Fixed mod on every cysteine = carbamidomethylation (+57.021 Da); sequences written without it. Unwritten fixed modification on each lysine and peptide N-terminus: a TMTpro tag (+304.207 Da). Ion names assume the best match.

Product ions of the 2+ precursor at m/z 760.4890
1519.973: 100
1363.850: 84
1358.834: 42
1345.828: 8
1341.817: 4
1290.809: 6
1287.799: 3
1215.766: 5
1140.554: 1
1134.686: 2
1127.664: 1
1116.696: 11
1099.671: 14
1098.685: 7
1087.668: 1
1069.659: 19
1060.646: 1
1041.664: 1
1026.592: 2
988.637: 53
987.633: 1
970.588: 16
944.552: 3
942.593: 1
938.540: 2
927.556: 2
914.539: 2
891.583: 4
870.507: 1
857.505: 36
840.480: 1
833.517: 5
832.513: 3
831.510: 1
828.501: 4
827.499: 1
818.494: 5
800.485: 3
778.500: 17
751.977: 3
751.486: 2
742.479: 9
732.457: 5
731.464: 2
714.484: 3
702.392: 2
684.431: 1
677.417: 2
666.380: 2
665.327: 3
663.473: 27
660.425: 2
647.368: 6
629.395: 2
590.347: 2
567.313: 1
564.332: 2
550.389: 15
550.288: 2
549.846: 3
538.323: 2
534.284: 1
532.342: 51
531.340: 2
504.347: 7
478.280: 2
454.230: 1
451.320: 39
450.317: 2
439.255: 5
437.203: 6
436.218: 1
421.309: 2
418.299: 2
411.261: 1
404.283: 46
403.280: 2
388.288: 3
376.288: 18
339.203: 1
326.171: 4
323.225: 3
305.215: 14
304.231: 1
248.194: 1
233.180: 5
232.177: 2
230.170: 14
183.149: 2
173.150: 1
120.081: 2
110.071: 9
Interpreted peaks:
ion	m/z
cleaved tag	305.215
internal PLD	326.171
internal QPL	339.203
a1+	376.288
b1+	404.283
internal PLDL	439.255
y1+	451.320
internal QPLD	454.230
a2+	504.347
b2+	532.342
internal PLDLV	538.323
y7-H2O++	549.846
y2+	550.389
b3+	629.395
y3+	663.473
a4+	714.484
b4+	742.479
precursor-H2O++	751.486
precursor-NH3++	751.977
y4+	778.500
b5-NH3+	840.480
b5+	857.505
y5+	891.583
a6+	942.593
b6+	970.588
y6+	988.637
a7+	1041.664
b7+	1069.659
y7-H2O+	1098.685
y7-NH3+	1099.671
y7+	1116.696
precursor+	1519.973
ID: VQPLDLVK
Match confidence: confident, 99%
Modifications: only the fixed ones | Formula: C58[13C]14H124N12[15N]4O18 | Mass error: +0.3 ppm | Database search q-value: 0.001 | Species: Rattus norvegicus | Measured neutral mass: 1518.963 Da | Peptide ends: one end was not made by the enzyme

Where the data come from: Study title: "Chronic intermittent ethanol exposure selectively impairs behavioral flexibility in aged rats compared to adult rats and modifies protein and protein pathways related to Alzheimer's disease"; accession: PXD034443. Sampled organism(s): Rattus norvegicus. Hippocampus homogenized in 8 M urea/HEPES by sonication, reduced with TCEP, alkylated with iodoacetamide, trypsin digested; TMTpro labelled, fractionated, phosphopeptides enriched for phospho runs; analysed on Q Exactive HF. Sample conditions: material: hippocampus; time: young adult (8 weeks old at start); tmt mix: ethanol gavage and water gavage rats; fraction: 11. Protein digestion was performed with trypsin. What were the spectra measured on? Q Exactive HF.